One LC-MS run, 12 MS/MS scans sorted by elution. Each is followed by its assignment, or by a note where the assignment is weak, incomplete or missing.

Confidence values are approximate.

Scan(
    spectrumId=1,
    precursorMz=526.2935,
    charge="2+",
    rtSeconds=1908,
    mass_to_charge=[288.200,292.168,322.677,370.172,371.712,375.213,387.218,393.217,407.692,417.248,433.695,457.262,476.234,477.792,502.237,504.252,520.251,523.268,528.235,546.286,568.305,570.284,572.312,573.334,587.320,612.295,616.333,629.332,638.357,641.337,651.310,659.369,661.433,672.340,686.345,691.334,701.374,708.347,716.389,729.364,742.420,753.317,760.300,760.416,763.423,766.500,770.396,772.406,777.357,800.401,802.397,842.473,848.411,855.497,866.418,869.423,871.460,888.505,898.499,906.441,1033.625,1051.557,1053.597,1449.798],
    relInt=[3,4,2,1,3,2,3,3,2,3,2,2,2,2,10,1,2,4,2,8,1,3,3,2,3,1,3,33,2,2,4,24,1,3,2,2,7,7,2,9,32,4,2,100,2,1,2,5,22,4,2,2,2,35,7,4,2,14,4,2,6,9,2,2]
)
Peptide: YKTIEELR, secure
Annotated peaks: 288.20 = y_2, 292.17 = b_2, 371.71 = y_6-H2O^2, 393.22 = b_3, 417.25 = y_3, 546.29 = y_4, 659.37 = y_5, 742.42 = y_6-H2O, 760.42 = y_6, 888.51 = y_7

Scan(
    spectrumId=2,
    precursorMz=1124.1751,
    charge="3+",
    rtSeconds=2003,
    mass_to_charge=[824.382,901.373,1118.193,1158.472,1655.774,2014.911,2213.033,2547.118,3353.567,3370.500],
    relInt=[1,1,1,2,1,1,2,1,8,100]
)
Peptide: no peptide assigned

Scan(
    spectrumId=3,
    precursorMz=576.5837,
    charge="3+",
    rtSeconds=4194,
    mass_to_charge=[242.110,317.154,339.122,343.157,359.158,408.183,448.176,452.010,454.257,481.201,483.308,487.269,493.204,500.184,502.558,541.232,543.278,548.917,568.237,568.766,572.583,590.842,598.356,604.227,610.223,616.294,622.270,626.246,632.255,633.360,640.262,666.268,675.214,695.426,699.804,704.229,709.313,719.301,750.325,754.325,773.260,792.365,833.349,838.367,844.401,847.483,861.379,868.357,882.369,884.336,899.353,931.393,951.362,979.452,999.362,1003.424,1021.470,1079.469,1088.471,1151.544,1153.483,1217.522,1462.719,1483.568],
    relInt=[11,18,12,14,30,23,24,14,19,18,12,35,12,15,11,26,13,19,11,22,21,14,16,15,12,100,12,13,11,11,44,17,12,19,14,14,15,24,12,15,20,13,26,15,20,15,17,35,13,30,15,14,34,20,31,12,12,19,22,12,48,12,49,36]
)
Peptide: M[Oxidation]DVNVGDIDIEGPEGK plus an aluminium ion in place of three protons (+23.958 Da), site not determined, outside chance
Annotated peaks: 616.29 = y_6, 844.40 = y_8, 884.34 = b_8, 999.36 = b_9, 1153.48 = y_11

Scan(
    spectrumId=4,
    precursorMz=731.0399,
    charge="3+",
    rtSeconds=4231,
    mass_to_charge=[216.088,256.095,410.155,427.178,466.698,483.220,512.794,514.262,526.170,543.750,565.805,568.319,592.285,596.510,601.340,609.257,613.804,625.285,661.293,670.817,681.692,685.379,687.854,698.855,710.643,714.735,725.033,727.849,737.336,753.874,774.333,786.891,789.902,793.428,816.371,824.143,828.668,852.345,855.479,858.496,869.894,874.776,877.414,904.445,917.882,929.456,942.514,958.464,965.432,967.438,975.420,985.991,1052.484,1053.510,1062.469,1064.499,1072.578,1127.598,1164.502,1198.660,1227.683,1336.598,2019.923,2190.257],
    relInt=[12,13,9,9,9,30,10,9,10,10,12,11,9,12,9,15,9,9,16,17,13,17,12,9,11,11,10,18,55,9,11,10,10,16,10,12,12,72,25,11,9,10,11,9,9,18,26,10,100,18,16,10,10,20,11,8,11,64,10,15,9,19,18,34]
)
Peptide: KLSLQDAVSQGVIDQDM[Oxidation]ATR, probable
Annotated peaks: 483.22 = y_8^2, 609.26 = y_5, 625.29 = y_11^2, 685.38 = b_6, 725.03 = precursor-H2O^3, 737.34 = y_6, 753.87 = y_14^2, 852.35 = y_7, 855.48 = b_8, 942.51 = b_9, 958.46 = b_18^2, 965.43 = y_8, 1064.50 = y_9, 1127.60 = b_11, 1336.60 = y_12

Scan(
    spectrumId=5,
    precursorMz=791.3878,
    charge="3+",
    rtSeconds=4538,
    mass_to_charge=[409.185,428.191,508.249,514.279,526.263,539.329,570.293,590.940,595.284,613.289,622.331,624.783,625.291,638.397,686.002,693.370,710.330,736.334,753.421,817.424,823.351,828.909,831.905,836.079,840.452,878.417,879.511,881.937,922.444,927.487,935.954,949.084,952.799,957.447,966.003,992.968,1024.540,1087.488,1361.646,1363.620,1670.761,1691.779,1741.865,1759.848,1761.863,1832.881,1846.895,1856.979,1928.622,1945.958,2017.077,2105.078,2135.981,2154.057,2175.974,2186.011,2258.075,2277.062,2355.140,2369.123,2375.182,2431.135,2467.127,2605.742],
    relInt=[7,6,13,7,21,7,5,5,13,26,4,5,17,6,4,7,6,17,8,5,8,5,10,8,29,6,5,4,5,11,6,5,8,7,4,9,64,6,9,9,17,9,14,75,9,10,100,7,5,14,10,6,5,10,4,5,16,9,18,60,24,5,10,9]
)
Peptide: GGPGSAVSPYP[Oxidation]TFNPSSDVAALHK, favoured or GGPGSAVSP[Oxidation]YPTFNPSSDVAALHK, outside chance
These differ only in where the modification sits.
Annotated peaks (first sequence): 409.19 = b_6-H2O, 508.25 = b_7-H2O, 526.26 = b_7, 539.33 = y_5, 595.28 = b_8-H2O, 613.29 = b_8, 638.40 = y_6, 753.42 = y_7, 831.91 = y_15^2, 840.45 = y_8, 927.49 = y_9, 1024.54 = y_10, 1087.49 = b_12, 1741.87 = y_16-H2O, 1759.85 = y_16, 1846.90 = y_17, 1945.96 = y_18, 2258.08 = y_22

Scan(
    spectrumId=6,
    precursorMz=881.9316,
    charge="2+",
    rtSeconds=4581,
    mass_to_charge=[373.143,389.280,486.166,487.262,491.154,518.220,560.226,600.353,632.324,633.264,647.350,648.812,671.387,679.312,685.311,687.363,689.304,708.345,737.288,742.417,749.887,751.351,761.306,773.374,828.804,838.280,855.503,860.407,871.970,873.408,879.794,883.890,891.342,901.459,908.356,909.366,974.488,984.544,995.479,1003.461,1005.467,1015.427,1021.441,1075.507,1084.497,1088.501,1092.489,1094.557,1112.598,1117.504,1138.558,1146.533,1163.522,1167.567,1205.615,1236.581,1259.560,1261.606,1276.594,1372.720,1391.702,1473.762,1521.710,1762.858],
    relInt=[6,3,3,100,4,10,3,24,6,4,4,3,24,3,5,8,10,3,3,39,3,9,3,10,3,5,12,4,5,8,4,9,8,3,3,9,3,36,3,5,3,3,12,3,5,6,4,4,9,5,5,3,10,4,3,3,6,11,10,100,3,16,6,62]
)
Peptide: not identified

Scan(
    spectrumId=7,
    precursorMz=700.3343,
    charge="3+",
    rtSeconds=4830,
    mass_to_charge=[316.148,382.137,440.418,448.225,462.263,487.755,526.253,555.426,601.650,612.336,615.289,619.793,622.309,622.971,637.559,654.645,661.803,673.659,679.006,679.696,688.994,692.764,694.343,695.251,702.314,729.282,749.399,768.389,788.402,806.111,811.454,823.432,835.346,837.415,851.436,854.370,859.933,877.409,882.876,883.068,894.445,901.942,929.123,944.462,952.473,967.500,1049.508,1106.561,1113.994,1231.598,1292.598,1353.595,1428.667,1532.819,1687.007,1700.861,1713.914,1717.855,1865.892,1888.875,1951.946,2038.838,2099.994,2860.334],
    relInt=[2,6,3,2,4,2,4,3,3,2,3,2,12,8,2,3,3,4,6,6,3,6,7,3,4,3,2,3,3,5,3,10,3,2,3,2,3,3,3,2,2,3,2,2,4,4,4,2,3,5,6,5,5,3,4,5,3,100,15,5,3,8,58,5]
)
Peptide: FSM[Oxidation]PSLKGEGPEFDVN[Deamidated]LSK, uncertain
Annotated peaks: 382.14 = b_3, 462.26 = y_4, 612.34 = int PSLKGE, 622.31 = y_17^3, 679.01 = precursor-CH4SO^3, 694.34 = precursor-H2O^3, 823.43 = y_7, 952.47 = y_8, 1049.51 = y_9, 1106.56 = y_10, 1292.60 = y_12, 1700.86 = y_16-NH3, 1717.86 = y_16, 1865.89 = b_17, 1951.95 = y_18

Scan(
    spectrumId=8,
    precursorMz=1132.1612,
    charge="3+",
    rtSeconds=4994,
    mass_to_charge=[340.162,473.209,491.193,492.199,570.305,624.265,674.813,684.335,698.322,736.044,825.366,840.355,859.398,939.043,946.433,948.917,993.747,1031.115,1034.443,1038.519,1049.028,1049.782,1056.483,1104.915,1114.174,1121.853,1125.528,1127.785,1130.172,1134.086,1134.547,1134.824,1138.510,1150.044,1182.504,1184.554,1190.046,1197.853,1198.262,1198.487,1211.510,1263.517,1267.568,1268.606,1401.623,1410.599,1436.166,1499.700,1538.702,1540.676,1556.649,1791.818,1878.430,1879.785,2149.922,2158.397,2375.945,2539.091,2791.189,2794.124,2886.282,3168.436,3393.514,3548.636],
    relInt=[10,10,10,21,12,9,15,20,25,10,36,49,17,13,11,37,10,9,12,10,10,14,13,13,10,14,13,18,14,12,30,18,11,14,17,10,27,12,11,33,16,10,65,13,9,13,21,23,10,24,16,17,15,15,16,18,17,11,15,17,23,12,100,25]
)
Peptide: LYQSAGGM[Dioxidation]P[Oxidation]GGMPGGFPGGGAPPSGGASSGPTIEEVD, outside chance or LYQSAGGM[Dioxidation]PGGMP[Oxidation]GGFPGGGAPPSGGASSGPTIEEVD, outside chance or LYQSAGGM[Dioxidation]PGGM[Oxidation]PGGFPGGGAPPSGGASSGPTIEEVD, outside chance
These differ only in where the modification sits.
Annotated peaks (first sequence): 491.19 = y_4, 840.36 = b_8, 859.40 = y_8, 946.43 = y_9, 1198.49 = b_12, 1499.70 = y_16, 1556.65 = b_16, 2791.19 = b_32, 2886.28 = b_33-H2O

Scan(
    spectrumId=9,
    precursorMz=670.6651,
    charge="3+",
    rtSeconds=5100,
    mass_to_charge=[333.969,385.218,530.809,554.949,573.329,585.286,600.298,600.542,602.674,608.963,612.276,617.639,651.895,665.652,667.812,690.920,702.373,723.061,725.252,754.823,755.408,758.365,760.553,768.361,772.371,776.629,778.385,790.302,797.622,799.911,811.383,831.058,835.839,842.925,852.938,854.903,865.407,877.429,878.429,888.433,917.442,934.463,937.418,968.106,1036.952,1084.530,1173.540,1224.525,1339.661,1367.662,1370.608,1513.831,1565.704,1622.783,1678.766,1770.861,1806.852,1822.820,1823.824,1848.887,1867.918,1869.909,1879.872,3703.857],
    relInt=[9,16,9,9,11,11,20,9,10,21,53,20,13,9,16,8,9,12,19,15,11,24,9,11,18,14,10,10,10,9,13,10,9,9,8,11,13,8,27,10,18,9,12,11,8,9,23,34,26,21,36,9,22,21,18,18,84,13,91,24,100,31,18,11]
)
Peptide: AAPSVTLFPPSSEELQANK, carrying an aluminium ion in place of three protons (+23.958 Da) at an undetermined site, uncertain
Annotated peaks: 573.33 = y_5, 612.28 = y_11^2, 702.37 = y_6, 877.43 = y_16-NH3^2, 934.46 = y_17^2, 1370.61 = y_12, 1678.77 = b_16, 1770.86 = y_16, 1867.92 = y_17

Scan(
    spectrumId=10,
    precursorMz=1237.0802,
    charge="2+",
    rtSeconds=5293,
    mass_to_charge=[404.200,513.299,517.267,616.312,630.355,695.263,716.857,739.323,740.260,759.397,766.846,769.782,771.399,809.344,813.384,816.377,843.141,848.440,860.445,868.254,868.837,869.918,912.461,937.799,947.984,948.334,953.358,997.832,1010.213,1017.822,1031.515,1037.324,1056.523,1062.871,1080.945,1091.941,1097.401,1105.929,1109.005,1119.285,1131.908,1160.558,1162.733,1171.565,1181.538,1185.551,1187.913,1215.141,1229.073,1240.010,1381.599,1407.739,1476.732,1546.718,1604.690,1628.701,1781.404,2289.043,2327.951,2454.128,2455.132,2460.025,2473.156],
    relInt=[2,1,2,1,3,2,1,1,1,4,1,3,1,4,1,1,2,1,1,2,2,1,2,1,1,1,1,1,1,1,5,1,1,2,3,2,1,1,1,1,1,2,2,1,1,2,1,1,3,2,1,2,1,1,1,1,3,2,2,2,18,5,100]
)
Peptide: IAQ[Deamidated]LEEELEEEQGNTELINDR, uncertain or IAQLEEELEEEQ[Deamidated]GNTELINDR, outside chance
These differ only in where the modification sits.
Annotated peaks (first sequence): 517.27 = y_4, 630.36 = y_5, 759.40 = y_6, 860.45 = y_7, 1031.52 = y_9, 1056.52 = b_9, 1185.55 = b_10, 1546.72 = y_13, 2289.04 = y_19, 2473.16 = precursor

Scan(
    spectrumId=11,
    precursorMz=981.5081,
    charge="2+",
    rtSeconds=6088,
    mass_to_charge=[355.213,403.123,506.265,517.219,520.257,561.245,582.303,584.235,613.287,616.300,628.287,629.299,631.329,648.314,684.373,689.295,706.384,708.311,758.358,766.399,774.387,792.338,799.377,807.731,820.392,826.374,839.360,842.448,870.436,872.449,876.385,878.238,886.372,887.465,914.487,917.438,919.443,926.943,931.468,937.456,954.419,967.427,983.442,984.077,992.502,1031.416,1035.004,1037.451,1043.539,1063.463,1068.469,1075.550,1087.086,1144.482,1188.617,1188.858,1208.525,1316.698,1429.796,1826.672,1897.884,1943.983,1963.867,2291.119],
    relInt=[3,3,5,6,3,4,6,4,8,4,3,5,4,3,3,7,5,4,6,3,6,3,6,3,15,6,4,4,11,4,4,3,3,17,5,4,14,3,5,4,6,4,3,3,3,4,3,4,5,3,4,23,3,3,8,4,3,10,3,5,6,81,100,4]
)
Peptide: QQM[Dioxidation]ILQIGVVNEAPFSR, uncertain
Annotated peaks: 403.12 = b_3-NH3, 506.27 = y_4, 629.30 = b_5-NH3, 706.38 = y_13-H2O^2, 774.39 = b_6, 820.39 = y_7, 870.44 = b_7-NH3, 887.47 = b_7, 1043.54 = b_9, 1075.55 = y_10, 1188.62 = y_11, 1316.70 = y_12, 1429.80 = y_13

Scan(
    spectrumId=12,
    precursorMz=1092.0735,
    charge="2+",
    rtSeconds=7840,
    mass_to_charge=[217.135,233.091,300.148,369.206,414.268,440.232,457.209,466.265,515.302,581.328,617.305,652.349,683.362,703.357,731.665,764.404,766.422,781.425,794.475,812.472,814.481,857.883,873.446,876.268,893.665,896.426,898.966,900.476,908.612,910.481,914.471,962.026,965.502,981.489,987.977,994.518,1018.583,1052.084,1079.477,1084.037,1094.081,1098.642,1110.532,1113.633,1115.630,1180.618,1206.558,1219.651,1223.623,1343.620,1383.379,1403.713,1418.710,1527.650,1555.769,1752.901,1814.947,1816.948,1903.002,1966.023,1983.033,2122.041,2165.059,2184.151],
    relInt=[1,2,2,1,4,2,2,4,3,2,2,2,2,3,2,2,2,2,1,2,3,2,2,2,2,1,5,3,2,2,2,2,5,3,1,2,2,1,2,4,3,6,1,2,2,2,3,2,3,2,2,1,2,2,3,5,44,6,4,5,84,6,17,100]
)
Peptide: SLPAPWLSM[Oxidation]AP[Oxidation]VSWITPGLK, outside chance or SLPAPWLSM[Oxidation]APVSW[Oxidation]ITPGLK, outside chance
These differ only in where the modification sits.
Annotated peaks (first sequence): 369.21 = b_4, 414.27 = y_4, 466.27 = b_5, 652.35 = b_6, 766.42 = y_14^2, 814.48 = y_7, 898.97 = y_16-H2O^2, 981.49 = b_9-H2O, 1113.63 = y_10, 1418.71 = y_13, 1555.77 = b_14, 1814.95 = y_16, 1966.02 = y_18-NH3, 1983.03 = y_18

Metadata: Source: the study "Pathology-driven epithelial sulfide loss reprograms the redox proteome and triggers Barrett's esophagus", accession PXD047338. The biological material was derived from Homo sapiens. Sample details: material: esophageal biopsy. Protein digestion was performed with trypsin. Source instrument: timsTOF Pro 2.